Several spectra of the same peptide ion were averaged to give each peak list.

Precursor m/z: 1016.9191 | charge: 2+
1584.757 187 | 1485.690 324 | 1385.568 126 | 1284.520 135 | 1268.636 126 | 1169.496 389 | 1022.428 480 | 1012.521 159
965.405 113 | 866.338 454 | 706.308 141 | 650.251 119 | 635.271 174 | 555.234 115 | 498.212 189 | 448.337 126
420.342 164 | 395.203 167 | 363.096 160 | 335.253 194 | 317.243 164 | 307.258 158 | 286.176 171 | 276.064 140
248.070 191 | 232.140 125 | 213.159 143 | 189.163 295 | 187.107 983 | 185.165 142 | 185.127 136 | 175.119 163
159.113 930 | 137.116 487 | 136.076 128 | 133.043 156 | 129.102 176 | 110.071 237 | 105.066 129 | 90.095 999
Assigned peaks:
b2 187.107
a2 159.113
y9 1022.428
y7 866.338
y10 1169.496
imm. H 110.071
internal-SC[Carbamidomethyl] 248.070
y4 498.212
y5 635.271
b3 286.176
y3 395.203
y1 175.119
internal-SC[Carbamidomethyl]D 363.096
imm. C(cam) 133.043
y6 706.308
internal-C[Carbamidomethyl]D 276.064
y11 1284.520
imm. Y 136.076
y12 1385.568
y2 232.140
y8 965.405
Possible peptides:
- SVVSC[Carbamidomethyl]DTDFGVC[Carbamidomethyl]AHCYGR (99%)
Cleavages seen: 14 of 17; Protein's organism: Escherichia coli

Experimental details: Organism: Escherichia coli. Which fragmentation method? HCD.